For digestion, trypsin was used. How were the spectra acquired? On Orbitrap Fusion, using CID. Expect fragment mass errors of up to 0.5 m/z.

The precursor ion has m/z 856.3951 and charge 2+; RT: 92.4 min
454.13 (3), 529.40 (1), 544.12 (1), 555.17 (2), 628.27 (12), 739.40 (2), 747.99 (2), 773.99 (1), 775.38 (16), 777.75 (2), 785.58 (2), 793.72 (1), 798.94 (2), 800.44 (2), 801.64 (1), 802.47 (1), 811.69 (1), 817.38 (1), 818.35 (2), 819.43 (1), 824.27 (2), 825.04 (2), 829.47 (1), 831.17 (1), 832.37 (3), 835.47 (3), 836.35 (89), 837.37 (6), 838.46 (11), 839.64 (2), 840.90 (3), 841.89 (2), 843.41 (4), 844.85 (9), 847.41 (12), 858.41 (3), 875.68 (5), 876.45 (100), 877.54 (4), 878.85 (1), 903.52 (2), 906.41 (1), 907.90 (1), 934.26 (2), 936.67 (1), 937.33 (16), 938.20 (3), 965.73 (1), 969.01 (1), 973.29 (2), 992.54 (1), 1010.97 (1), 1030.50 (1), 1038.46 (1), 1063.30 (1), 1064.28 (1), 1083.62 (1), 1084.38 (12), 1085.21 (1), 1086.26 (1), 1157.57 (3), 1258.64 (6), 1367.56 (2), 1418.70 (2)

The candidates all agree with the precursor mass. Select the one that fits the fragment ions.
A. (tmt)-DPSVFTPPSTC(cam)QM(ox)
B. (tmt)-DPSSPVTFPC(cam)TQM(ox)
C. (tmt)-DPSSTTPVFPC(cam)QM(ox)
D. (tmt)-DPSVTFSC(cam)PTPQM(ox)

A fits best.

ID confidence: confident, 99%
Peak assignments: 876.45 = b6, 836.35 = y7, 775.38 = b5, 937.33 = y8, 847.41 = prec-18^2, 1084.38 = y9, 628.27 = b4, 837.37 = y7 M+1, 1258.64 = b10, 877.54 = b6 M+1, 858.41 = b6-18, 938.20 = y8 M+1, 1157.57 = b9, 454.13 = y3, 818.35 = y7-18, 555.17 = y4, 739.40 = y6, 1085.21 = y9 M+1, 819.43 = y7-18 M+1